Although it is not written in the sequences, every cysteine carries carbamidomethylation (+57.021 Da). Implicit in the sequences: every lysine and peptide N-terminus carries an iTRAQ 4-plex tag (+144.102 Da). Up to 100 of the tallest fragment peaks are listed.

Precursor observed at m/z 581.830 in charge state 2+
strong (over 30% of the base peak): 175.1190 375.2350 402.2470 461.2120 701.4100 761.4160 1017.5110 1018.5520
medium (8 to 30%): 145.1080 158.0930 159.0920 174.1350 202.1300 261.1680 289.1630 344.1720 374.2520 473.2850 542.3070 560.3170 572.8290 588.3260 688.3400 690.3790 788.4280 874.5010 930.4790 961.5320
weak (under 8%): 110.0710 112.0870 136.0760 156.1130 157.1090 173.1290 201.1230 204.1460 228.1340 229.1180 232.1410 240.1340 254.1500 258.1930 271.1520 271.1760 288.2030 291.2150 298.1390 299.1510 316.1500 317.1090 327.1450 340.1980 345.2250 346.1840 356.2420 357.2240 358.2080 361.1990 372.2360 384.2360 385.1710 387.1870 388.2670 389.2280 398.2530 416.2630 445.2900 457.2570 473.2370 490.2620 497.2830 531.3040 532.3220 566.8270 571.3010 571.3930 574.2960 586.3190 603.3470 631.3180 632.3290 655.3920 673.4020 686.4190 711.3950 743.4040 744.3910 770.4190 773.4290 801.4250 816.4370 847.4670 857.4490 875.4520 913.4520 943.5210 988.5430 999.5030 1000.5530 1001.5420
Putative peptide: GSLASLDSLR
Match probability: 99%
Formula: C46[13C]3H87N14[15N]O17 | Calculated mass: 1161.6475 Da | Cleavages seen: 9 of 9 | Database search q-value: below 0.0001 | Neutral mass: 1161.645 Da
Marked peaks: 375.2350 = y3+; 175.1190 = y1+; 761.4160 = y7+; 402.2470 = b3+; 473.2850 = b4+; 690.3790 = y6+; 374.2520 = a3+; 961.5320 = y9+; 289.1630 = b2+; 788.4280 = b7+; 560.3170 = b5+; 542.3070 = b5-H2O+; 874.5010 = y8+; 202.1300 = b1+; 158.0930 = y1-NH3+; 572.8290 = parent-H2O++; 174.1350 = a1+; 261.1680 = a2+; 145.1080 = whole tag; 173.1290 = int(SL-CO); 201.1230 = int(SL); 857.4490 = b8-H2O+; 875.4520 = b8+; 490.2620 = y4+; 603.3470 = y5+; 271.1760 = y2-NH3+; 655.3920 = b6-H2O+; 384.2360 = b3-H2O+; 358.2080 = y3-NH3+; 288.2030 = y2+; 316.1500 = int(SLD); 473.2370 = y4-NH3+; 445.2900 = a4+; 298.1390 = int(SLD-H2O); 988.5430 = b9+; 673.4020 = b6+; 770.4190 = b7-H2O+; 112.0870 = imm. R-NH3; 357.2240 = y3-H2O+; 271.1520 = b2-H2O+; 943.5210 = y9-H2O+; 532.3220 = a5+; 387.1870 = int(ASLD); 229.1180 = int(LD); 847.4670 = a8+; 157.1090 = y1-H2O+; 744.3910 = y7-NH3+; 743.4040 = y7-H2O+; 586.3190 = y5-NH3+

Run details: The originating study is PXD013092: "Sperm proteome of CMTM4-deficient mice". Origin (species): Mus musculus. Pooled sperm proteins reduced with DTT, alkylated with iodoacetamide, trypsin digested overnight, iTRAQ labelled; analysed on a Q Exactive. Sample conditions: material: sperm; itraq mix: Cmtm4 knockout and wild type. The enzyme used for digestion was trypsin. What were the spectra measured on? Q Exactive.